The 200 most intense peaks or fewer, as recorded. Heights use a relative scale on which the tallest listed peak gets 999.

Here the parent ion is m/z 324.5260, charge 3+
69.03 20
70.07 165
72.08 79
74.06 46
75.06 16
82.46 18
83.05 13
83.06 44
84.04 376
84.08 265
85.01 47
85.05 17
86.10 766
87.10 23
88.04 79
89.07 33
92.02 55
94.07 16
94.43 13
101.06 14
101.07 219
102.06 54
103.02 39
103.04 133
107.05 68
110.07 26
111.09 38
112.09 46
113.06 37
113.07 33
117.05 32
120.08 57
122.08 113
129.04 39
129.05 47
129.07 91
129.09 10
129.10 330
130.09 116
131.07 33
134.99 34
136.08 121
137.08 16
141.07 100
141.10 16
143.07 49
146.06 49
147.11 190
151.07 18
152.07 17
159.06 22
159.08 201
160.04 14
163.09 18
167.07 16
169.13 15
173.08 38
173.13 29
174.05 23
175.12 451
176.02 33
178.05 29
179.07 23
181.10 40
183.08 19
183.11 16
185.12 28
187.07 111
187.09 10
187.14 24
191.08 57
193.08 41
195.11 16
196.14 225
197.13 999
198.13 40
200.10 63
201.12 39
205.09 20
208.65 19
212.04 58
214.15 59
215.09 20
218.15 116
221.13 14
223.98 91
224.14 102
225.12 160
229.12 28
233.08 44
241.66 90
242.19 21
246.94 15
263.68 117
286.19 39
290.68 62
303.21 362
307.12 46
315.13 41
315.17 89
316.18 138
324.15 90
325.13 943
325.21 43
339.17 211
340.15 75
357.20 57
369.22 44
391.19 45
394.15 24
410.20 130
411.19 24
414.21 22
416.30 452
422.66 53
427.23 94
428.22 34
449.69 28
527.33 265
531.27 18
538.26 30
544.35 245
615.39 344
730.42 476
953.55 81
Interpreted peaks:
175.12 y1
303.21 y2
416.30 y3
208.65 y3++
544.35 y4
615.39 y5
730.42 y6
286.19 y2-NH3
527.33 y4-NH3
357.20 y6-NH3++
224.14 b2-H2O
225.12 b2-NH3
339.17 b3-H2O
340.15 b3-NH3
410.20 b4-H2O
538.26 b5-H2O
101.07 a1
214.15 a2
159.08 int DA-CO
187.07 int DA
200.10 int AQ
201.12 int LD-CO
229.12 int LD
242.19 int IK
315.13 int DAQ
84.04 Q-NH3 immonium
84.08 K-NH3 immonium
86.10 L/I immonium
88.04 D immonium
112.09 R-NH3 immonium
85.05 Q-NH3 immonium iso1
87.10 L/I immonium iso1
Call: QLDAQIKR (almost certain)
Modified residues: none
Chemical formula: C41H74N14O13
Monoisotopic mass: 970.5560 Da
Precursor mass error: +0.2 ppm
Matched intensity: 46%
Backbone bonds with an ion: 6 of 7
Taxon: Saccharomyces cerevisiae
Order not shown by the fragments: Q1-L2

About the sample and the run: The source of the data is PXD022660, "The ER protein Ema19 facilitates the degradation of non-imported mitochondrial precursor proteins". Species listed for the study: Chlamydomonas reinhardtii and Saccharomyces cerevisiae. Experimental condition: material: cell lysate; medium: full medium with 2% glucose; extract: GFP-Trap co-immunoprecipitation, on-bead tryptic digest. Digestion of the proteins employed trypsin. The spectra were recorded on Q Exactive HF. The peak lists were processed by MaxQuant, which moves fragments of known charge to their 1+ m/z.